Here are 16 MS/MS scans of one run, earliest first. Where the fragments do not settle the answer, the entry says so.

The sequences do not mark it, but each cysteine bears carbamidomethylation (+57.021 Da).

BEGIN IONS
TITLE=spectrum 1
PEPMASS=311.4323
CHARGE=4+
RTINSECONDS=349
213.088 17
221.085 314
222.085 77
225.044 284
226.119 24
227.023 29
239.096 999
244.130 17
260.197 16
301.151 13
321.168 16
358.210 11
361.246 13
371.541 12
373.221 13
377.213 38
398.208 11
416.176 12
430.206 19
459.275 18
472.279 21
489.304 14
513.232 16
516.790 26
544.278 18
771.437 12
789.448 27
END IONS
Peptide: LPDKGDKQTLK - 0.90
Mass error: +1.7 ppm
Matched intensity: 9%
Bond coverage: 7 of 10
Fragment matches: 260.20: y2, 361.25: y3, 377.21: y10+++, 459.28: y8++, 472.28: y4-NH3, 489.30: y4, 516.79: y9++, 771.44: y7-H2O, 789.45: y7

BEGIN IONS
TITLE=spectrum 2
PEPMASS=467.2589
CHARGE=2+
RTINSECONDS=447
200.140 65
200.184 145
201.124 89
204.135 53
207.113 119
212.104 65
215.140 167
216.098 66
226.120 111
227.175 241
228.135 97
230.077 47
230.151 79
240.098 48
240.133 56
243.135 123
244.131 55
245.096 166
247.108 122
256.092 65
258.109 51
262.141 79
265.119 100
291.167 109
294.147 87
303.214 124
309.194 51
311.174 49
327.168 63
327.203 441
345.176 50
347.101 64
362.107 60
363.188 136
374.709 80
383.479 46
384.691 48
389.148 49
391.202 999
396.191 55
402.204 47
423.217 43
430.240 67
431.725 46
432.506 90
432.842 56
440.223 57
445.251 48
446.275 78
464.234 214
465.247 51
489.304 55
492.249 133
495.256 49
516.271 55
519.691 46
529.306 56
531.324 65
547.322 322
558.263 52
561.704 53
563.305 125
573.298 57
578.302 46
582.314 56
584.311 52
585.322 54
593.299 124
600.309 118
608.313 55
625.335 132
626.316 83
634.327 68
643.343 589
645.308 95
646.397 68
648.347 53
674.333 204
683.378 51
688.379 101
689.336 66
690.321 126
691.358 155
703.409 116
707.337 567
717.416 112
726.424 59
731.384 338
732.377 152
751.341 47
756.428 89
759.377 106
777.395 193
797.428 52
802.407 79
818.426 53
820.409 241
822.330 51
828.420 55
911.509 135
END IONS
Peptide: LINTTPM(ox)K - 0.95
Mass error: +3.4 ppm
Matched intensity: 32%
Bond coverage: 5 of 7
Fragment matches: 227.18: b2, 230.15: y2-CH4SO, 294.15: y2, 327.20: y3-CH4SO, 391.20: y3, 402.20: y7-NH3++, 492.25: y4, 593.30: y5, 643.34: y6-CH4SO, 689.34: y6-H2O, 690.32: y6-NH3, 707.34: y6, 756.43: y7-CH4SO, 802.41: y7-H2O

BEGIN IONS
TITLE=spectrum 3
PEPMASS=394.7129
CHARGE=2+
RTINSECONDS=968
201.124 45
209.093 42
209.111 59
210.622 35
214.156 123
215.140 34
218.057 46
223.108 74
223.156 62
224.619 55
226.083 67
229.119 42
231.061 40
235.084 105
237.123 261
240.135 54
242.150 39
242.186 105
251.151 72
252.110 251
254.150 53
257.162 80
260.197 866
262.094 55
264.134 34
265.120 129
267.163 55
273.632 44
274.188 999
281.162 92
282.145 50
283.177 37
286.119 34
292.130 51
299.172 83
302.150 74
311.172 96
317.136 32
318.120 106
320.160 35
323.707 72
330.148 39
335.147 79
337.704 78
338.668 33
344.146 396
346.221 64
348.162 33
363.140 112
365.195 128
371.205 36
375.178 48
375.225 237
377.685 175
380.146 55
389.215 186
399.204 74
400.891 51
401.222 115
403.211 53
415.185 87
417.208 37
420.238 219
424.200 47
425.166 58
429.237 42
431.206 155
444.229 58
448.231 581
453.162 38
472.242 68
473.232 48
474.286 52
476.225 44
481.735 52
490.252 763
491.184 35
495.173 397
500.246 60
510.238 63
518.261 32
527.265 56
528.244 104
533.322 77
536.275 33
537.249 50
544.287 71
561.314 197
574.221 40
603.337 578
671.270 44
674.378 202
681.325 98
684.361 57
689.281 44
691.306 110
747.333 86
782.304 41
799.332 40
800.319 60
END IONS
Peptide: NALDDLK - 0.85 or another sequence or form - 0.15
Mass error: +4.6 ppm
Matched intensity: 30%
Bond coverage: 5 of 6
Fragment matches: 242.19: y2-H2O, 260.20: y2, 281.16: b3-H2O, 282.15: b3-NH3, 299.17: b3, 344.15: internal LDD, 375.23: y3, 415.19: internal ALDD, 472.24: y4-H2O, 490.25: y4, 603.34: y5, 674.38: y6

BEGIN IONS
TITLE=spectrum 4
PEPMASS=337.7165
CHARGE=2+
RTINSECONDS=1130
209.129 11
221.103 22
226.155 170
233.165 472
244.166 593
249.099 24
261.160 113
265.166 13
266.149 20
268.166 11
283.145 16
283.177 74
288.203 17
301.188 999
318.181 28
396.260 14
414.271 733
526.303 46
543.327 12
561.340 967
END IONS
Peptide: unassigned

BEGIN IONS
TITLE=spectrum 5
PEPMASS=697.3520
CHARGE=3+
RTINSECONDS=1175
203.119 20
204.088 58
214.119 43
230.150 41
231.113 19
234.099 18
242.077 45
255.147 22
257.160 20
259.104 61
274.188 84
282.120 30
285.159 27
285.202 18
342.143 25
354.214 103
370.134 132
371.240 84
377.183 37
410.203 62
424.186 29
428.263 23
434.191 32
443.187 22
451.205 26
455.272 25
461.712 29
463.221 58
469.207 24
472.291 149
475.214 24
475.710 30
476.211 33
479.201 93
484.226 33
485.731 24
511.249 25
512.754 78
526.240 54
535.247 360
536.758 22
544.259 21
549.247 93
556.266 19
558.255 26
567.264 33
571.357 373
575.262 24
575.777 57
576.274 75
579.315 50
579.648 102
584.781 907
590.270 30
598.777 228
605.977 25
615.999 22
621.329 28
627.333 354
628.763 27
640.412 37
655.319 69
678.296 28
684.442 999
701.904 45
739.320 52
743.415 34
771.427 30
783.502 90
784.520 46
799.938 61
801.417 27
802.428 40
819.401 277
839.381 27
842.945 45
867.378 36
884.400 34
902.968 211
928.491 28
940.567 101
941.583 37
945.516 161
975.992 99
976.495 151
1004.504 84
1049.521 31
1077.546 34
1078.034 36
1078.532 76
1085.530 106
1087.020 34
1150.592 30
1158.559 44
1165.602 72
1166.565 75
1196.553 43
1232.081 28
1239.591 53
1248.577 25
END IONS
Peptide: no reliable match

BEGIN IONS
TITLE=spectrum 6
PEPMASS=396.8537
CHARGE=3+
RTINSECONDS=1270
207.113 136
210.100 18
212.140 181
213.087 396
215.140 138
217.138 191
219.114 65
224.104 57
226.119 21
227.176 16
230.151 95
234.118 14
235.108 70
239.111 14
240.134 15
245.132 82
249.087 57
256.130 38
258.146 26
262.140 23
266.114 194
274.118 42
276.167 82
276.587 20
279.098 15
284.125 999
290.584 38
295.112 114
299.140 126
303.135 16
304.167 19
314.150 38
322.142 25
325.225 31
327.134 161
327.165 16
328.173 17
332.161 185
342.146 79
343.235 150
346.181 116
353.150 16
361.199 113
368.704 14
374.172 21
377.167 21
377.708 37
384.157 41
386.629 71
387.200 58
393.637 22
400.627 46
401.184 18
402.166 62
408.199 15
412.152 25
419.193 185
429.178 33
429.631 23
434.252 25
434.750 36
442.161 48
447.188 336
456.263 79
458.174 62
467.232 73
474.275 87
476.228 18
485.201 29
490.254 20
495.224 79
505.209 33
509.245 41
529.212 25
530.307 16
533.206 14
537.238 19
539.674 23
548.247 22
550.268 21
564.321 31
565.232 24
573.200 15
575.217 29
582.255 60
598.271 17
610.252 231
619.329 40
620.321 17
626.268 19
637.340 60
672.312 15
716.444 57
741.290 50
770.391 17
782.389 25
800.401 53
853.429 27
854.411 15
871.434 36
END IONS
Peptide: unidentified

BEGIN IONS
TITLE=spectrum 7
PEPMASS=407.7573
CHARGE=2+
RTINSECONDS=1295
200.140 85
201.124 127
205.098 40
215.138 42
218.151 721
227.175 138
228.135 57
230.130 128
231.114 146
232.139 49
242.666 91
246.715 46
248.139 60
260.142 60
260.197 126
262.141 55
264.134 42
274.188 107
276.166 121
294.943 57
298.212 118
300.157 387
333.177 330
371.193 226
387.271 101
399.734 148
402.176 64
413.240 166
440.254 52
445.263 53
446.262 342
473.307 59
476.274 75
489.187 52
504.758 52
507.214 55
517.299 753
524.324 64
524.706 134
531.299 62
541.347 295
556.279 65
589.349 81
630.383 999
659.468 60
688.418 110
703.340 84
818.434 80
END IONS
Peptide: AIIALDAK - 0.90
Mass error: +5.0 ppm
Matched intensity: 60%
Bond coverage: 5 of 7
Fragment matches: 200.14: y2-H2O, 201.12: y2-NH3, 218.15: y2, 227.18: internal II, 298.21: b3, 300.16: internal ALD, 333.18: y3, 371.19: internal ALDA, 413.24: internal IALD, 446.26: y4, 517.30: y5, 630.38: y6

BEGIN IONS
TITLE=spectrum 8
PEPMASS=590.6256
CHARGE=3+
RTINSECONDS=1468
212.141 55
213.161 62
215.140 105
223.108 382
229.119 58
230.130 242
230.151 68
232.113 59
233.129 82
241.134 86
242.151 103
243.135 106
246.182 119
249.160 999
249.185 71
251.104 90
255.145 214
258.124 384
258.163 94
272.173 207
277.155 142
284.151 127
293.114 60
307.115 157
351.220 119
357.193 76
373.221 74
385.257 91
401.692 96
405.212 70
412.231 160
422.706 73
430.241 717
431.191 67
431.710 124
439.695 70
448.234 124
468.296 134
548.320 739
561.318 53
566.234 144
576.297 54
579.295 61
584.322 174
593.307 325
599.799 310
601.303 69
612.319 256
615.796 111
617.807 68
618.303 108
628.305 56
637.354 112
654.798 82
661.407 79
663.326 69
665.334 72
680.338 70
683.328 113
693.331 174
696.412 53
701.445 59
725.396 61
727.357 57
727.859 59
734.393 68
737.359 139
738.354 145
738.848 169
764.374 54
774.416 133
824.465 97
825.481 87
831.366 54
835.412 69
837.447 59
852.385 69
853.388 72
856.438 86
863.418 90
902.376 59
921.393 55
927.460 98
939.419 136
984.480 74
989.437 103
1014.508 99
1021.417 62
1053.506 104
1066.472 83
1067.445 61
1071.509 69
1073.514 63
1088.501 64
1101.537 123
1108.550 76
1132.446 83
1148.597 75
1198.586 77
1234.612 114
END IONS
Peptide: YLQMSGSTQHYEVVK - 0.70 or another sequence or form - 0.30
Fragment matches: 246.18: y2, 249.16: a2, 277.16: b2, 405.21: b3, 617.81: y11++, 637.35: y5, 683.33: y12++, 738.35: y13-H2O++, 738.85: y13-NH3++, 774.42: y6, 1234.61: y11

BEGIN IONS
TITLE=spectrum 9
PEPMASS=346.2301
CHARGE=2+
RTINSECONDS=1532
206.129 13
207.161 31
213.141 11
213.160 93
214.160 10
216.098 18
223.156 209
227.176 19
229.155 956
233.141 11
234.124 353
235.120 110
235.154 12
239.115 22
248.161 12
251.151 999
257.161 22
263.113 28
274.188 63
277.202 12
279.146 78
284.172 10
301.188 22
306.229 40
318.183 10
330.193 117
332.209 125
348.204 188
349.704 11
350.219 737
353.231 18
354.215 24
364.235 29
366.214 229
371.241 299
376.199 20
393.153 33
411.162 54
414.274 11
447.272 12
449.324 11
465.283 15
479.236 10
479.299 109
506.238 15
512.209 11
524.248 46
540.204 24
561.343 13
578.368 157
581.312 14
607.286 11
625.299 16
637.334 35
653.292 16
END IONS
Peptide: no reliable match

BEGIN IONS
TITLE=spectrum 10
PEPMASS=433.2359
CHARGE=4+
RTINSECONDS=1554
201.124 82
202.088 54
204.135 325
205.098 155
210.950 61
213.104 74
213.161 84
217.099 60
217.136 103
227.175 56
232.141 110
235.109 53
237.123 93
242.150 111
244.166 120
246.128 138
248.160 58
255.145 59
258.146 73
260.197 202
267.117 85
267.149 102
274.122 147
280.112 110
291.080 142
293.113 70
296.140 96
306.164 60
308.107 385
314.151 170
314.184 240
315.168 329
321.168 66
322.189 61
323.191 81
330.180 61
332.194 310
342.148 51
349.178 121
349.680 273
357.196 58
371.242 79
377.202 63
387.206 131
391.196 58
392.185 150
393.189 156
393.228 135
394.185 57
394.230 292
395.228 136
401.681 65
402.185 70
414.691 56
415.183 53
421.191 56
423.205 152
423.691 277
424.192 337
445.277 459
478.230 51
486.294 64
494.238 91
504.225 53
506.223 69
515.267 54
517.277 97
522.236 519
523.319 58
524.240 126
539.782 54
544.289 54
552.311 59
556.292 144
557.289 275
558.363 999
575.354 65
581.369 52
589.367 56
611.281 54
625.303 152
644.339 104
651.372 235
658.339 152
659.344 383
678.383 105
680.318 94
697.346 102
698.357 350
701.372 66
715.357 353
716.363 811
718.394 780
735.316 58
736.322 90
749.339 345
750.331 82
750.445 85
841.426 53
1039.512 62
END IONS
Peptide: no confident match

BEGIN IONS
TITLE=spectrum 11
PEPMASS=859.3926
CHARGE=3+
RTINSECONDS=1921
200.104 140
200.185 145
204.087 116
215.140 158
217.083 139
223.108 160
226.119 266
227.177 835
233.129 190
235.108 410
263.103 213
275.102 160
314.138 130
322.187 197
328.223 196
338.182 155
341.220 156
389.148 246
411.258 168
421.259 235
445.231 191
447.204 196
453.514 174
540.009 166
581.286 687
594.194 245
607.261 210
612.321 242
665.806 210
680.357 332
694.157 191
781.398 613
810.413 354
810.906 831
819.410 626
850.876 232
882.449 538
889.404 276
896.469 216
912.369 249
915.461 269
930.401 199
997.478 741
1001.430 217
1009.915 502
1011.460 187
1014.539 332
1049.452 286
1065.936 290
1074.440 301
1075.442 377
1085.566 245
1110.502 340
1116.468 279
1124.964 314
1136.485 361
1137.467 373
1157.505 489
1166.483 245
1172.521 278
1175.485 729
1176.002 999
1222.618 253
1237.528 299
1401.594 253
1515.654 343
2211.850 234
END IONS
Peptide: unassigned

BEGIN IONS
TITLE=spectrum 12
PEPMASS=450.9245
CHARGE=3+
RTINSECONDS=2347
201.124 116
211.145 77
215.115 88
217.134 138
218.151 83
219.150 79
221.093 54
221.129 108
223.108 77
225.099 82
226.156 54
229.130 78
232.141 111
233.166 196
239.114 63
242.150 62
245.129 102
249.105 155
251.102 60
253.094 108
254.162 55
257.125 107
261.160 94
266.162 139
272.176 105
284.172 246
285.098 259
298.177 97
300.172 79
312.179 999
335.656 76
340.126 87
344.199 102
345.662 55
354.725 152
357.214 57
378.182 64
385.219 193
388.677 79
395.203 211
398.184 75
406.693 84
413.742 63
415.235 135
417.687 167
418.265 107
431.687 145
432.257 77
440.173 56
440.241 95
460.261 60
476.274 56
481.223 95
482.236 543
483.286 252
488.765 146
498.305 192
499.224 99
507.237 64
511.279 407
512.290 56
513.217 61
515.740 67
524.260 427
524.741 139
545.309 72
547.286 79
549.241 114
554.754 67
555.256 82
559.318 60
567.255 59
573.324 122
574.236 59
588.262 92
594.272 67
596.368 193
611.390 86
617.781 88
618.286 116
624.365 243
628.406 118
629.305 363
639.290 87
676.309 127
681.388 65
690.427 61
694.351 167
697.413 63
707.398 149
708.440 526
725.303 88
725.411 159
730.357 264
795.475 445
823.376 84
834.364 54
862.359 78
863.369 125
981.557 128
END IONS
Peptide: GAGALWSPLLTHK - 0.99
Mass error: +4.5 ppm
Matched intensity: 18%
Bond coverage: 8 of 12
Fragment matches: 229.13: a4, 239.11: b4-H2O, 257.13: b4, 266.16: y2-H2O, 284.17: y2, 354.73: y6++, 385.22: y3, 498.31: y4, 611.39: y5, 690.43: y6-H2O, 708.44: y6, 795.48: y7, 981.56: y8

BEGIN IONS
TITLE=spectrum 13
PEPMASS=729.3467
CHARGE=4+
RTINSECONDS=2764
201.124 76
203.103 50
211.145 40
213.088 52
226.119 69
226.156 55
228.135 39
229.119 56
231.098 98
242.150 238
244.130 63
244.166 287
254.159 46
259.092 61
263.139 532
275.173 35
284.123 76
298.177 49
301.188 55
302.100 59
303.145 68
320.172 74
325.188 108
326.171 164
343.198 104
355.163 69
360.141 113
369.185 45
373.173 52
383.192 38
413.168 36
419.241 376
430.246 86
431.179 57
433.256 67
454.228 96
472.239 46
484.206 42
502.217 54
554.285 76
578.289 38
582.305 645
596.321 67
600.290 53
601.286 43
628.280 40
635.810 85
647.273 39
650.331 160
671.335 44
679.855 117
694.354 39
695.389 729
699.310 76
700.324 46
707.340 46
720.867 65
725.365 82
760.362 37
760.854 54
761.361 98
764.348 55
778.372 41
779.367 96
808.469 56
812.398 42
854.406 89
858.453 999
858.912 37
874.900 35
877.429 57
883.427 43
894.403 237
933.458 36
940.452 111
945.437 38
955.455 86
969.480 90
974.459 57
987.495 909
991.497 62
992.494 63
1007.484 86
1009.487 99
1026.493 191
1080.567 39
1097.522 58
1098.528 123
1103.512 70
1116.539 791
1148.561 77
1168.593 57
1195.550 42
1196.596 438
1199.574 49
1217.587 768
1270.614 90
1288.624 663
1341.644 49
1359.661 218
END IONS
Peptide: none found

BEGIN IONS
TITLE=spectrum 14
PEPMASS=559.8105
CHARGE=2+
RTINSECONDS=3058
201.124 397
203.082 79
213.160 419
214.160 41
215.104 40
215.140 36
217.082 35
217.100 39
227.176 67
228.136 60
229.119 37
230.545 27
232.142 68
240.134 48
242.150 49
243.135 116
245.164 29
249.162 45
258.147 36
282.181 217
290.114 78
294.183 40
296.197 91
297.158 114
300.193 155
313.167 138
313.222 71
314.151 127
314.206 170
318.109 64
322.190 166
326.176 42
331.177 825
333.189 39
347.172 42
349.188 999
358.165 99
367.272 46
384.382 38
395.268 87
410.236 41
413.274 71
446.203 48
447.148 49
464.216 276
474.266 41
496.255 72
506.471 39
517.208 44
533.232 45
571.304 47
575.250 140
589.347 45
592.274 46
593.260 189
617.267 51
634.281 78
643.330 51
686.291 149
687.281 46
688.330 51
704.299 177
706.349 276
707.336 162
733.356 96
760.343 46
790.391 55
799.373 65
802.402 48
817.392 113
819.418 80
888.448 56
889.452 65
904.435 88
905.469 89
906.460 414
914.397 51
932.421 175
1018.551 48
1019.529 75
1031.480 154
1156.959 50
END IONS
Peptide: none found

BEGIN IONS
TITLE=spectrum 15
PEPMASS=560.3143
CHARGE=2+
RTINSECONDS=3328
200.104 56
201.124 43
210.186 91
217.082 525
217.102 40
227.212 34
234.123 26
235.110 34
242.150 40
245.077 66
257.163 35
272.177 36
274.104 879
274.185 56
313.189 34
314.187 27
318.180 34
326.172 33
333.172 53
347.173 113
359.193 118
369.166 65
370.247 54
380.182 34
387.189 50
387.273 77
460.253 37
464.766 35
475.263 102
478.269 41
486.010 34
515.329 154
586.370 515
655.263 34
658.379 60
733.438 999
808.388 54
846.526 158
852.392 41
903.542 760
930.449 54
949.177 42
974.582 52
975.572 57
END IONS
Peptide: unknown

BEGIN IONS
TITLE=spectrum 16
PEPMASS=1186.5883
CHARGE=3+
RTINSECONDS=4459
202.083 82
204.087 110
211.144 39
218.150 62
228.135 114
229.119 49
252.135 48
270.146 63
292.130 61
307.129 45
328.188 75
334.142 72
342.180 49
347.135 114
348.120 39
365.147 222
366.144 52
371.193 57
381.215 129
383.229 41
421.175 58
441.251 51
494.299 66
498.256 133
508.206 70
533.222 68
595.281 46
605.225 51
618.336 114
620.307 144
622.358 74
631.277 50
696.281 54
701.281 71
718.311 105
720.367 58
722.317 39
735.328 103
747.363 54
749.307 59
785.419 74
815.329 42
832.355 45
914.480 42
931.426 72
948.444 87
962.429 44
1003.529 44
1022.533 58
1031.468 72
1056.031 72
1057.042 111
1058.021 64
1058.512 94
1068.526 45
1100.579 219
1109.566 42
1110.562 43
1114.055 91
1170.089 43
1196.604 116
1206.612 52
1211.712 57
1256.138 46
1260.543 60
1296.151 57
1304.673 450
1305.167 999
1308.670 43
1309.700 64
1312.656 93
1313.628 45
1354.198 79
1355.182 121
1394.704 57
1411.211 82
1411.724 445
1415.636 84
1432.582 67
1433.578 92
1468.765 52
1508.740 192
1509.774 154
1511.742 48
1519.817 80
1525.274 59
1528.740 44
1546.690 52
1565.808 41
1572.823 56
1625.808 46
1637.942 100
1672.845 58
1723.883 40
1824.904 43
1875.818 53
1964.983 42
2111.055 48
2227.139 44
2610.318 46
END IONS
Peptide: no confident match

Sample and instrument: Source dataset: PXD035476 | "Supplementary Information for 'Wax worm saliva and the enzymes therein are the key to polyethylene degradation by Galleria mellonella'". In terms of species, the sample is from Galleria mellonella. The study asks whether wax worm (Galleria mellonella larva) saliva and its enzymes oxidize and depolymerize polyethylene. Saliva proteins were profiled by shotgun proteomics, and fractions from size exclusion and ion exchange chromatography were analysed to narrow down candidate oxidases. Recorded for this sample: material: saliva; time: larva; medium: beeswax. Cleavage enzyme: trypsin. MS/MS acquired on Q Exactive HF.